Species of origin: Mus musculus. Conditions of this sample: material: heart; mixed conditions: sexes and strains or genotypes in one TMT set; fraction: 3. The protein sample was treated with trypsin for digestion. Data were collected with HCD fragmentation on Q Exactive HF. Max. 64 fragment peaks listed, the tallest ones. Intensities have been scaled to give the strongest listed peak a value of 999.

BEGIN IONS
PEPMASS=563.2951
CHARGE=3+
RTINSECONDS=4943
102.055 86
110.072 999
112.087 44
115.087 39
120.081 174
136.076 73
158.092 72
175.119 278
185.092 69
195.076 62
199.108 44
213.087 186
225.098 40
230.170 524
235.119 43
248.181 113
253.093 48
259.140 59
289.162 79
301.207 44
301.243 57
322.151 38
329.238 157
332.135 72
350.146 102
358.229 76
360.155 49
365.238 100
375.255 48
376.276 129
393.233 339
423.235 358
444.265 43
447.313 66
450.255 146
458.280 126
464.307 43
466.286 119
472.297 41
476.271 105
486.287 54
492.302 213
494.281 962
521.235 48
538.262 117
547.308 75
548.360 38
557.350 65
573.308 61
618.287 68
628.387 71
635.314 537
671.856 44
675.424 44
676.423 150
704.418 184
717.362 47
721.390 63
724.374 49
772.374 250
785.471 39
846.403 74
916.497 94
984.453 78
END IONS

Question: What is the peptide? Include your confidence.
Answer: [TMT6plex]-YTPIPDHPDFTR
Probability: 99%
Lower-ranked matches: none in contention

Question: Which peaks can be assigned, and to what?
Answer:
- 110.07: immonium H
- 112.09: immonium R-NH3
- 120.08: immonium F
- 136.08: immonium Y
- 158.09: y1-NH3
- 175.12: y1
- 185.09: internal-PD-CO
- 199.11: internal-TP
- 213.09: internal-PD
- 225.10: internal-DH-CO
- 230.17: cleaved tag
- 235.12: internal-HP
- 253.09: internal-DH
- 259.14: y2-NH3
- 350.15: internal-PDH
- 360.16: internal-PDF
- 365.24: a1
- 393.23: b1
- 423.24: y3
- 466.29: a2
- 476.27: b2-H2O
- 494.28: b2
- 521.24: y4-NH3
- 538.26: y4
- 618.29: y5-NH3
- 635.31: y5
- 676.42: a4
- 704.42: b4
- 772.37: y6
- 916.50: b6
- 984.45: y8

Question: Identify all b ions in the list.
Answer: b1, b2, b4 and b6.

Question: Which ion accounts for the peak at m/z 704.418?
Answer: The peak at m/z 704.418 is assigned to b4, which represents the first 4 residues (YTPI), charge 1+.